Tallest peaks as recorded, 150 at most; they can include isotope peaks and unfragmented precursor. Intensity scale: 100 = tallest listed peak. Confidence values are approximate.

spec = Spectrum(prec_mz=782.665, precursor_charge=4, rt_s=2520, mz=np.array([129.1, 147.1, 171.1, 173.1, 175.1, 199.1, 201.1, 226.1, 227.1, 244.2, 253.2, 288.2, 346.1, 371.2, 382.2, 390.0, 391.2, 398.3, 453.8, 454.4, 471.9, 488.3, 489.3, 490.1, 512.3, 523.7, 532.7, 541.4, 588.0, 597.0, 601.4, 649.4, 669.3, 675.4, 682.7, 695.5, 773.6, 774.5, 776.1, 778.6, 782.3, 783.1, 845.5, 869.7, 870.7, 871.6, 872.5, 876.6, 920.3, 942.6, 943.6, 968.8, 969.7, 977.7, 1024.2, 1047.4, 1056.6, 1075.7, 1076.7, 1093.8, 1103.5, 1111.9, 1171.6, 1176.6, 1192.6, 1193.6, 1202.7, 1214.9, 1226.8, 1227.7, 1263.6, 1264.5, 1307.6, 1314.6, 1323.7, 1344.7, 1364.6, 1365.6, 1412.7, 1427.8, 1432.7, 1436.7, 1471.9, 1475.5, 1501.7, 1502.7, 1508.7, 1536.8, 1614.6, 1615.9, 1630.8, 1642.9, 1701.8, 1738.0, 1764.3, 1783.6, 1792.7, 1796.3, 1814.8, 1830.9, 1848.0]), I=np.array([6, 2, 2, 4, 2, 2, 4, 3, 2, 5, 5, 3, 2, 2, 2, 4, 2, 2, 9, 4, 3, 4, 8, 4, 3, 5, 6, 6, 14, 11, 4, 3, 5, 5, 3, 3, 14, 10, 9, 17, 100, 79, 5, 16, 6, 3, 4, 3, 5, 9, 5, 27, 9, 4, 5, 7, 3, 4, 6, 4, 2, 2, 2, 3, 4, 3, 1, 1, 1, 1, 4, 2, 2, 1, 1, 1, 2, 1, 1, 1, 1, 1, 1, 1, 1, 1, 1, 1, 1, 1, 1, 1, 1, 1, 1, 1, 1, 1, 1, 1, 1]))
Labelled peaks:
y1	175.1
y2	288.2
y4	488.3
y5	601.4
y7	845.5
y8	942.6
y8++	471.9
y9	1056.6
y15	1738.0
y15++	869.7
y16++	920.3
y17++	968.8
y20++	1111.9
b4	512.3
b5	649.4
b6++	390.0
b7++	453.8
b8	977.7
b8++	489.3
b9++	532.7
b10	1192.6
b10++	597.0
b19++	1093.8
b2-NH3	253.2
b9-NH3	1047.4
y8 isotope	943.6
b10 isotope	1193.6
Best match: LRLEHEQASQPTPEKAQQNPMLLAELR
Probability: 0.99
Monoisotopic mass: 3126.6244 Da; Share of listed intensity explained: 30%; Cleavages seen: 16 of 26; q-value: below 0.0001; Source protein: Dystrobrevin beta (Dtnb, O70585); Taxon: Mus musculus; Precursor neutral mass: 3126.631 Da

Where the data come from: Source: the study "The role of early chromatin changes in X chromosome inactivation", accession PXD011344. Sample organism: Mus musculus. Sample conditions: strain: TX1072 female embryonic stem cell line or derived clone; material: embryonic stem cell nuclear extract; extract: anti-FLAG immunoprecipitation, on-bead digest. The digestion used trypsin. Note that the data were acquired on Orbitrap Fusion with HCD fragmentation. Fragment tolerance: 0.5 m/z.